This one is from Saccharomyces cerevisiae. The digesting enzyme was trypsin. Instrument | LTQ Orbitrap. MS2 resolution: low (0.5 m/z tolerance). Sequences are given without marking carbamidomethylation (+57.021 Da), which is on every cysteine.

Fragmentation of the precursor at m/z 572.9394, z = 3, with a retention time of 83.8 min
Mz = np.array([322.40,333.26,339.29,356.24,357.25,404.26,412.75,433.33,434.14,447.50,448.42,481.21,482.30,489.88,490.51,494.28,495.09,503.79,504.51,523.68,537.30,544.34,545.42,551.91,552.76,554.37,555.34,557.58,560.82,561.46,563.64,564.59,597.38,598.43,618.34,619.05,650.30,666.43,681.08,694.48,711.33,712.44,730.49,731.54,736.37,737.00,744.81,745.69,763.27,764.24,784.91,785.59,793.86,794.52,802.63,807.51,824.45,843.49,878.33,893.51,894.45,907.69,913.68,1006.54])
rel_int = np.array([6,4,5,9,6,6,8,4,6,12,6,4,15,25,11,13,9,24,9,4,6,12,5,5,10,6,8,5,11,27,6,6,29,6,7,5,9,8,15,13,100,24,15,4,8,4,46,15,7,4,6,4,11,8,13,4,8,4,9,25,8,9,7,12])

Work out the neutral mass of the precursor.
By the relation M = (m/z − 1.00728) × 3, M is 1715.796 Da.

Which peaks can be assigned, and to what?
322.40,y2 +FR
482.30,y3 +C
597.38,y4 +D
711.33,y5 +N
356.24,y5++
824.45,y6 +L
412.75,y6++
494.28,y7++ +Y
681.08,y10++ +PFE
744.81,y11++ +K
802.63,y12++ +D
730.49,b6
893.51,b7 +Y
447.50,b7++
1006.54,b8 +L
503.79,b8++
560.82,b9++ +N
618.34,b10++ +D
339.29,b3-H2O
598.43,y4 M+1
731.54,b6 M+1
894.45,b7 M+1

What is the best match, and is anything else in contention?
  LDKPFEYLNDCFR: confident, 99%